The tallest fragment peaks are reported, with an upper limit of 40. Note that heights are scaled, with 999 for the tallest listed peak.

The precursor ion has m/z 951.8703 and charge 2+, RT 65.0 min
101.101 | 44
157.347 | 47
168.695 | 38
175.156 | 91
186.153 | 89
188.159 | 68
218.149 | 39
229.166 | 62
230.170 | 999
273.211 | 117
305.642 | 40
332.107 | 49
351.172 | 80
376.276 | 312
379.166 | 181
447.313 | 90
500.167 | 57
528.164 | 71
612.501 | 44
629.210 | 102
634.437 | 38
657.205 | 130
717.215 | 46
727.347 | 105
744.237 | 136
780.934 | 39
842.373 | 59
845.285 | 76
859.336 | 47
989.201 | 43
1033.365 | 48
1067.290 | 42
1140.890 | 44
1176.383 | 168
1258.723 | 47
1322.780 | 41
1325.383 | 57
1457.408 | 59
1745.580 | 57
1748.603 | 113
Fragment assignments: 376.28 = y1; 447.31 = y2; 727.35 = y4; 842.37 = y5; 379.17 = b1; 528.16 = b2; 657.21 = b3; 744.24 = b4; 845.29 = b5; 1176.38 = b8; 1325.38 = b9; 351.17 = a1; 500.17 = a2; 629.21 = a3; 332.11 = internal-SED; 230.17 = whole tag
Putative IDs:
- [TMT6plex]-C[Methylthio]C[Methylthio]ESTSEDC[Methylthio]MAK[TMT6plex], probability 99%
Mods: a TMT 6/10/11-plex tag on the N-terminus, methylthio (MMTS) blocking on C1, methylthio (MMTS) blocking on C2, methylthio (MMTS) blocking on C9 and a TMT 6/10/11-plex tag on K12; Elemental formula: C66[13C]8H125N15[15N]2O26S7; Precursor error: +1.3 ppm; Bond coverage: 10 of 11; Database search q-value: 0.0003; Source protein: Vitamin D-binding protein (GC, P53789); Protein positions: 265-276

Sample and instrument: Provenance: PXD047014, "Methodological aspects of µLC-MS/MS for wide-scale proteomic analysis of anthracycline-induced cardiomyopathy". Organism: Oryctolagus cuniculus. Conditions of this sample: strain: New Zealand White; material: left ventricular myocardium; tmt channels: daunorubicin-treated and saline control, 3 animals each. Proteins were cut into peptides with trypsin. Spectra were acquired by HCD fragmentation; the instrument was Q Exactive.